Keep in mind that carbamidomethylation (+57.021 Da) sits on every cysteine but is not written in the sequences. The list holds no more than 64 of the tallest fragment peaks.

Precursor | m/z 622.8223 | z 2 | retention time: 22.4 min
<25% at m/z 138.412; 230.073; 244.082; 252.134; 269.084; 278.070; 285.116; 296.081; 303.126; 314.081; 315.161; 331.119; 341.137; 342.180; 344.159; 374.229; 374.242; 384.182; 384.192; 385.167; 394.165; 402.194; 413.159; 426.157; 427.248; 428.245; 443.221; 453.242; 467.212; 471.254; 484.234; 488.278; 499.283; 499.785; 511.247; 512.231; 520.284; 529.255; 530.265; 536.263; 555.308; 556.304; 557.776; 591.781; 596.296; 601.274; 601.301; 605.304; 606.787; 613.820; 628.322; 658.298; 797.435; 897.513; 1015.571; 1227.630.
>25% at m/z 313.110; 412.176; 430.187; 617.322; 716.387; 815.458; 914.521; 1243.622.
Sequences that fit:
1. DNTVVVENINK: high
Mods: none | Error: -8.7 ppm | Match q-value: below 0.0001 | Order not shown by the fragments: D1-N2, I9-K11
Annotation:
y3: 374.24
y4: 488.28
y5: 617.32
y6: 716.39
y7: 815.46
y8: 914.52
y9: 1015.57
b2: 230.07
b3: 331.12
b4: 430.19
b5: 529.26
b6: 628.32
y4-NH3: 471.25
y7-H2O: 797.44
y8-NH3: 897.51
y9-H2O^2: 499.28
y9-NH3^2: 499.79
y10-H2O^2: 556.30
b3-H2O: 313.11
b4-H2O: 412.18
b4-NH3: 413.16
b5-H2O: 511.25
b5-NH3: 512.23
a3: 303.13
a4: 402.19
precursor-H2O^2: 613.82
internal NTV: 315.16
internal VVVE: 427.25

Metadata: Digest: trypsin.